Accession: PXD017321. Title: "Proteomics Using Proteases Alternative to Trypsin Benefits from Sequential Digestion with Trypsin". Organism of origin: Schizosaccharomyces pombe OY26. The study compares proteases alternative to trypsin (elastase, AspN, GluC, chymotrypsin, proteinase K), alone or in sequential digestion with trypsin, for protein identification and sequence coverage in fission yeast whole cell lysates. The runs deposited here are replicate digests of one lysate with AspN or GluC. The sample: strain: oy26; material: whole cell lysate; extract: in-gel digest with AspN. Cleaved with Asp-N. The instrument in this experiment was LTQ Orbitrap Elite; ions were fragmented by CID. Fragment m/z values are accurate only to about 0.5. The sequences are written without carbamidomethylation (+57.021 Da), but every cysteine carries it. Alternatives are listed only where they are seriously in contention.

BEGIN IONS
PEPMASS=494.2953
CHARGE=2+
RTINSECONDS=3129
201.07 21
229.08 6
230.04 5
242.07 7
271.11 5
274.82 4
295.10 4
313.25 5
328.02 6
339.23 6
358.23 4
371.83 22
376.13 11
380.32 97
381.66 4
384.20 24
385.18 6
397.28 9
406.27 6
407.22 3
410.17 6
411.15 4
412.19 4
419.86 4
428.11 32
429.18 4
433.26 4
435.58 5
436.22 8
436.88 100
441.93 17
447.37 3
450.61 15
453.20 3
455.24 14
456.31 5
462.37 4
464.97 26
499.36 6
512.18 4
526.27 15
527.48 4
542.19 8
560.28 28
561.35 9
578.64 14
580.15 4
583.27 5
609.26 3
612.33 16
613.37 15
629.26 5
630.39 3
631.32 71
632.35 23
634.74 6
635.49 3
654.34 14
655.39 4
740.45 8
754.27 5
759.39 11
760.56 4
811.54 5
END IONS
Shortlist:
#1 DIKAAIKAAS (0.99)
Molecular formula: C43H78N12O14
Precursor error: +0.0 ppm
Neutral mass: 986.576 Da
Peaks accounted for:
* 376.13 = y4
* 560.28 = y6
* 631.32 = y7
* 759.39 = y8
* 380.32 = y8^2
* 436.88 = y9^2
* 229.08 = b2
* 428.11 = b4
* 499.36 = b5
* 612.33 = b6
* 740.45 = b7
* 811.54 = b8
* 441.93 = b9^2
* 358.23 = y4-H2O
* 339.23 = b3-H2O
* 410.17 = b4-H2O
* 201.07 = a2
* 429.18 = b4+i
* 561.35 = y6+i
* 632.35 = y7+i
* 760.56 = y8+i